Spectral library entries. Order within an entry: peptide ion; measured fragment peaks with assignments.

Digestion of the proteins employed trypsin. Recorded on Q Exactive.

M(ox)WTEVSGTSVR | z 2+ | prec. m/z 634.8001
175.119 13 y1+
187.108 16 int VS
187.144 13
270.125 18 b2-CH4SO+
306.129 51 a2+
334.123 38 b2+
519.289 17 y5+
555.211 25
606.323 79 y6+
705.389 52 y7+
834.431 63 y8+
935.487 100 y9+
Probability correct: 0.99

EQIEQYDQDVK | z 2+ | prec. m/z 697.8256
101.071 6 Imm-Q
102.055 30 a1+
129.066 47
129.102 10 y1-H2O+
130.086 14 y1-NH3+
136.076 16 Imm-Y
147.077 30
147.113 33 y1+
200.139 6
212.103 13
228.134 5
240.098 98 b2-H2O+
241.081 17 b2-NH3+
243.134 24 int IE
244.092 10 int DQ
246.181 31 y2+
258.109 100 b2+
308.159 13
322.140 5
325.187 35
353.182 40 b3-H2O+
354.180 5
359.120 5 int DQD
361.207 13 y3+
371.191 21 b3+
472.241 11 y4-NH3+
482.224 13 b4-H2O+
489.269 25 y4+
522.181 5 int YDQD
604.293 23 y5+
680.308 10
767.358 46 y6+
852.363 6
878.387 25 y7-NH3+
895.416 41 y7+
989.431 11
1006.443 10 y8-H2O+
1007.446 17
1024.457 54 y8+
1137.541 38 y9+
Probability correct: 0.99